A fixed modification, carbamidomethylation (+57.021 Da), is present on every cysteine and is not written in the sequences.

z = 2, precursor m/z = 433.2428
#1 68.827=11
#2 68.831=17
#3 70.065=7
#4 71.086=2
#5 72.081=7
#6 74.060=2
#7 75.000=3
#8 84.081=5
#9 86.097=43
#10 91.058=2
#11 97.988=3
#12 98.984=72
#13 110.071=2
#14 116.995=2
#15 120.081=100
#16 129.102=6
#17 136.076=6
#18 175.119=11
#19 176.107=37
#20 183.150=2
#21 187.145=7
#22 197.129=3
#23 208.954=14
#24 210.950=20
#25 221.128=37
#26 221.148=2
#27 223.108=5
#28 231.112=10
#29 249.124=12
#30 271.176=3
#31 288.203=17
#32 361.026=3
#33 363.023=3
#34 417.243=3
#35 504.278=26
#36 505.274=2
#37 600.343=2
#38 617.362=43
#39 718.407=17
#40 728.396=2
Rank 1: FTLSELR, probability 0.99
Calculated mass: 864.4705 Da; Share of listed intensity explained: 57%; Bonds covered: 6 of 6; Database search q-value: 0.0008; Protein: RILP-like protein 1 (rilp-1, G5EFB9); Residues: 260-266; Taxon: Caenorhabditis elegans; Stretches of unproven order: none
Peak annotations: imm(T) at 74.060, imm(L/I) at 86.097, imm(F) at 120.081, y1 at 175.119, a2 at 221.128, b2-18 at 231.112, b2 at 249.124, y2-17 at 271.176, y2 at 288.203, y3 at 417.243, y4 at 504.278, y5 at 617.362, y6 at 718.407

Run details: Organism of origin: Caenorhabditis elegans. Sample details: material: whole animals, neuronal proteins labelled by TurboID; genotype: pan-neuronal pkc-1(A160E) gain of function; pan-neuronal TurboID; time: young adult; extract: streptavidin-enriched proteins, total peptides. The proteins underwent trypsin digestion. MS/MS on Q Exactive HF, fragmentation by HCD.